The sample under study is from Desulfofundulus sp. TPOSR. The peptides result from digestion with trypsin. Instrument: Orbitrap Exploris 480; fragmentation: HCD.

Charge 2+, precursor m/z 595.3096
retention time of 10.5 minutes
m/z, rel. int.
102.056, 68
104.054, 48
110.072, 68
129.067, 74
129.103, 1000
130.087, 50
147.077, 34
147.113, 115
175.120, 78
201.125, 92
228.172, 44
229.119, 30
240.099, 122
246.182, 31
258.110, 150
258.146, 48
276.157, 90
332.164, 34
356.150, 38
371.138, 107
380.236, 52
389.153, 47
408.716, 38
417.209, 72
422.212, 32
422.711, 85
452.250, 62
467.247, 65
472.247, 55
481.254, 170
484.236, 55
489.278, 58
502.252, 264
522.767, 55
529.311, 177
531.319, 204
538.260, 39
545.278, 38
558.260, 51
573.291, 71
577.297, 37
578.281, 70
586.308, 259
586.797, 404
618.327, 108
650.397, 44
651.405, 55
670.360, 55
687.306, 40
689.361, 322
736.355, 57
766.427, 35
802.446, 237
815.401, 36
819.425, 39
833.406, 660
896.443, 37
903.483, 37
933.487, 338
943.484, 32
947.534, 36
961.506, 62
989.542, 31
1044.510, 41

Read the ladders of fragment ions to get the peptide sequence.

The 2+ precursor at m/z 595.3096 corresponds to a neutral mass of 1188.605 Da.

y ladder, read from the C-terminal end, beginning with water plus a proton (19.018):
y1 147.113: +128.095 = K
y2 276.157: +129.044 = E
y4 502.252: +226.095 = a gap (could be E + P, in either order)
y5 573.291: +71.039 = A
y6 736.355: +163.064 = Y
y7 833.406: +97.051 = P
y8 961.506: +128.100 = K
Remaining mass between the last y ion and MH+: 228.11 = a gap (could be D + L/I, or E + V, or M + P, in either order)

Sequence with mass gaps: [228.11 Da]KPYA[226.095 Da]EK.

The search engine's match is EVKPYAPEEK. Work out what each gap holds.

Gap 228.11 -> EV (228.111)
Gap 226.095 -> PE (226.095)
The peptide's calculated mass is 1188.603 Da.

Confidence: 99%
Labelled peaks:
y1	147.113
y2	276.157
y4	502.252
y5	573.291
y6	736.355
y7	833.406
y7²⁺	417.209
y8	961.506
y8²⁺	481.254
b2	229.119
y1-H2O	129.103
y1-NH3	130.087
y2-H2O	258.146
y4-H2O	484.236
y7-H2O	815.401
y8-H2O	943.484
y8-H2O²⁺	472.247
b6-H2O	670.360
a1	102.056
a2	201.125
prec-H2O²⁺	586.308
prec-NH3²⁺	586.797
int. PYA	332.164
int. PEE	356.150
int. PYAPE	558.260
int. PYAPEE	687.306